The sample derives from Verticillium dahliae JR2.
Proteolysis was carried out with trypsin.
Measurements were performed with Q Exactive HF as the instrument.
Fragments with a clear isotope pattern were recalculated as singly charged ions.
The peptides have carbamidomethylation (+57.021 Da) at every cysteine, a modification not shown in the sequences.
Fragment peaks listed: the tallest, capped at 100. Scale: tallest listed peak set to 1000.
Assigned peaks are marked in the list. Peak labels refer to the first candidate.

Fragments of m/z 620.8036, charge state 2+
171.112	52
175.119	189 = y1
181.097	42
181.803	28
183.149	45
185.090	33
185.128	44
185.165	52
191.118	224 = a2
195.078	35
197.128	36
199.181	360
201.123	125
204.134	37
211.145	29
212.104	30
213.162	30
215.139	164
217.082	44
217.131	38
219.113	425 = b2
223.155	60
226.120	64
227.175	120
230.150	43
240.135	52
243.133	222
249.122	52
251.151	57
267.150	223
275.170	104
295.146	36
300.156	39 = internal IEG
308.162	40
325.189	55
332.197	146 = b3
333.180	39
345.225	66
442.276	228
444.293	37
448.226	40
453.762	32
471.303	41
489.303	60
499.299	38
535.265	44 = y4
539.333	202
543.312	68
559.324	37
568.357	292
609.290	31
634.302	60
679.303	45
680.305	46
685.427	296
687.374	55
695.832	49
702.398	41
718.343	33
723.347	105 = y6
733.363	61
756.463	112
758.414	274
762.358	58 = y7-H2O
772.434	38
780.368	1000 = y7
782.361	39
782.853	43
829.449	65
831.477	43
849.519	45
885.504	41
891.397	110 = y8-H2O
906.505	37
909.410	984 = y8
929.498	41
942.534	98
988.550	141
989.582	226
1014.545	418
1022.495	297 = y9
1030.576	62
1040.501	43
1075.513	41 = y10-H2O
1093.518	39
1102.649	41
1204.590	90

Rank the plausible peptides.
FAIEGTSSICR (prob. 0.99)

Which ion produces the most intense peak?
m/z 780.368 is y7: the last 7 residues (GTSSICR), charge 1+.

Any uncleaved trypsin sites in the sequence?
None present.

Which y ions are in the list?
y1, y4, y6, y7, y8 and y9.

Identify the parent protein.
Glycogen debranching enzyme (BJF96_g10097, A0A2J8D574), residues 43 to 53.